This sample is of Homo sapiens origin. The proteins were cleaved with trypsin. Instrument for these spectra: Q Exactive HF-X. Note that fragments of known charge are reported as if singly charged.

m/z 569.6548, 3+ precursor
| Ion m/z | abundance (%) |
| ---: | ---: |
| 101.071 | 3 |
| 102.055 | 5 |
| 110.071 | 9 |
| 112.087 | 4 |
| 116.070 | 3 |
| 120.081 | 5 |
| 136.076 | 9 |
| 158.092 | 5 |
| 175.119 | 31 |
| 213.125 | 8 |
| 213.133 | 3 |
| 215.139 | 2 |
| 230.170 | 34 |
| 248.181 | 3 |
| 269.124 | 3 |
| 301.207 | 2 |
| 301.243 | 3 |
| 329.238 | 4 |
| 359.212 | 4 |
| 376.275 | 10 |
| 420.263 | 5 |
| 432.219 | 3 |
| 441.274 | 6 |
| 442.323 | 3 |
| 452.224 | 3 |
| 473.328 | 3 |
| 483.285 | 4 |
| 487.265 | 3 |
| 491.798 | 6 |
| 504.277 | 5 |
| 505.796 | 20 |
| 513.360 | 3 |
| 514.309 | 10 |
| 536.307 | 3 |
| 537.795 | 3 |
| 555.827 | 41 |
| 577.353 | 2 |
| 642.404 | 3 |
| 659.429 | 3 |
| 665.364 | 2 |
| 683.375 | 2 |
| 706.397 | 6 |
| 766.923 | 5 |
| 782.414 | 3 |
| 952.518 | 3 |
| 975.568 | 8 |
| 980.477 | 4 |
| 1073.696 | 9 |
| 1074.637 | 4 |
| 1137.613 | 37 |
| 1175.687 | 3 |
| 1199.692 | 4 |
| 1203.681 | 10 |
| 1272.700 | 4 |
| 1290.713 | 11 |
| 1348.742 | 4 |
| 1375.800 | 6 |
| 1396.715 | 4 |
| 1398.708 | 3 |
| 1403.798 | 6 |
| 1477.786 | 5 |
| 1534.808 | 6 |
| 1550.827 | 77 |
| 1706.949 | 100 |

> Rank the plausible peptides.
#1 [+229.1629]-EQMK[+229.1629]VESLER, 0.99

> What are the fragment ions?
ion	m/z
prec	1706.949
cleaved tag	230.170
y1	175.119
b7	1290.713
b6	1203.681
b4	975.568
a8	1375.800
b8	1403.798
y1-NH3	158.092
y4	504.277
b9^2+	766.923
imm. E	102.055
imm. R-NH3	112.087
y9	1348.742
b7-H2O	1272.700
b1	359.212
b5	1074.637
a6	1175.687
imm. Q	101.071

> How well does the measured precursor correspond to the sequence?
m/z (calc) = 569.6552; error = -0.7 ppm.

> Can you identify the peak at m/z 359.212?
Assignment for m/z 359.212: b1, i.e. the first residue (E), charge 1+.